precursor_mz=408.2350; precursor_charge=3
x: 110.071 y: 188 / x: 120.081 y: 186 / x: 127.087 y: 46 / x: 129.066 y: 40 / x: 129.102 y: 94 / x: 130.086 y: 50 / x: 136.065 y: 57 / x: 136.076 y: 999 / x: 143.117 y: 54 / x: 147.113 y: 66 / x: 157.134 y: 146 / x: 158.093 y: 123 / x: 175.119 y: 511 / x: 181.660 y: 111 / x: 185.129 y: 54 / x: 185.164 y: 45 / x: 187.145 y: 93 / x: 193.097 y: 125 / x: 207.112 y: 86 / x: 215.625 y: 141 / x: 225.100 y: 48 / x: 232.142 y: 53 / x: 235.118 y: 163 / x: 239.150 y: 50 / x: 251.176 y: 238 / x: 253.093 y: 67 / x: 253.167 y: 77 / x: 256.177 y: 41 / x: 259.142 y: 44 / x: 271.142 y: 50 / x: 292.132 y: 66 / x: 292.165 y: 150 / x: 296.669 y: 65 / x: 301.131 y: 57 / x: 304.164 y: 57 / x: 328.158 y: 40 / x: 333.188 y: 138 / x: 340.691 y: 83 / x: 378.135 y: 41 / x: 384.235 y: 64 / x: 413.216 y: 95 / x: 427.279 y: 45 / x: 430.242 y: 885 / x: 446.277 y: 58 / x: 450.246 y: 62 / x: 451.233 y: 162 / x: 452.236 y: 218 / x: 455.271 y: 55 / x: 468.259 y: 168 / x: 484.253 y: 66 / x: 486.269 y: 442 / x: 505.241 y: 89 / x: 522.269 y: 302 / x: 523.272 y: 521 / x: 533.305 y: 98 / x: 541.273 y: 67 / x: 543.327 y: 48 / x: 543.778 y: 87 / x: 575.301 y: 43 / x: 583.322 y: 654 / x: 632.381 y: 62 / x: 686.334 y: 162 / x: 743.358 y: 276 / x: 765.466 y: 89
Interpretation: VRTEPPLPGTR
Est. probability: 0.99
Other possibilities: none in contention
PTMs: none
Bond coverage: 7 of 10
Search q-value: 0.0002
Precursor neutral mass: 1221.683 Da
Residues the ladder does not order: V1-R2, T3-E4, G9-T10
Assignments: b2-NH3++ 120.081 | y1-NH3 158.093 | y1 175.119 | y4-NH3++ 207.112 | y4++ 215.625 | b2-NH3 239.150 | b2 256.177 | y2-NH3 259.142 | b5++ 292.165 | y3 333.188 | b6++ 340.691 | y4-NH3 413.216 | y4 430.242 | b4-H2O 468.259 | RTEP internal 484.253 | b4 486.269 | y5 543.327 | b5 583.322

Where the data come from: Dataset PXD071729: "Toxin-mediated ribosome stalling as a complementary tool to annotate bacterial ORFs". The sample under study is from Mycobacterium tuberculosis H37Rv. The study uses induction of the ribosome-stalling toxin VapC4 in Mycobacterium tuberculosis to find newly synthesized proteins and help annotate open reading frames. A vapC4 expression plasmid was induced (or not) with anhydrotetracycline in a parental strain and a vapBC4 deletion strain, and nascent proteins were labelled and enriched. enzyme=trypsin. Mass spectrometer: Orbitrap Eclipse.